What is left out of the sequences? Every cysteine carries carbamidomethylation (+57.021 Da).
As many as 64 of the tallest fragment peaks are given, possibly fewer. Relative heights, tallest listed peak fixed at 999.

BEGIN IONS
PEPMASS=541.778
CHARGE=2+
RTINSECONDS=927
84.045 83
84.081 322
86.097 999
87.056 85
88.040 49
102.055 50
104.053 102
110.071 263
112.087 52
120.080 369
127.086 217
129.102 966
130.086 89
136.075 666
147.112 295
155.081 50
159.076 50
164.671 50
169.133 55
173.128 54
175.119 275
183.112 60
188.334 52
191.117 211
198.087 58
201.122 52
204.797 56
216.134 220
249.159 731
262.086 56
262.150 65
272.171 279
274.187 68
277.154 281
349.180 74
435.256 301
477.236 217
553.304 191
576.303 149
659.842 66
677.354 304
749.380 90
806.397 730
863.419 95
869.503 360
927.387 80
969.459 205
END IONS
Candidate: LYETVQSSR, 0.99
Molecular formula: C46H75N13O17; Calculated mass: 1081.5404 Da; Backbone bonds with an ion: 8 of 8; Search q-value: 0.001; Observed mass: 1081.541 Da; Order not fixed by the main ion series: none
Ions assigned:
84.045 → immonium E-H2O
86.097 → immonium L/I
102.055 → immonium E
112.087 → immonium R-NH3
136.075 → immonium Y
173.128 → internal TV-CO
175.119 → y1
183.112 → internal TV-H2O
201.122 → internal TV
249.159 → a2
262.150 → y2
277.154 → b2
349.180 → y3
477.236 → y4
576.303 → y5
677.354 → y6
806.397 → y7
969.459 → y8

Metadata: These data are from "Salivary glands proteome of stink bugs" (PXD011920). Conditions of this sample: material: salivary glands (mature females); extract: soluble protein, trypsin digest. Peptides were generated by digestion with trypsin. The instrument was Q Exactive Plus.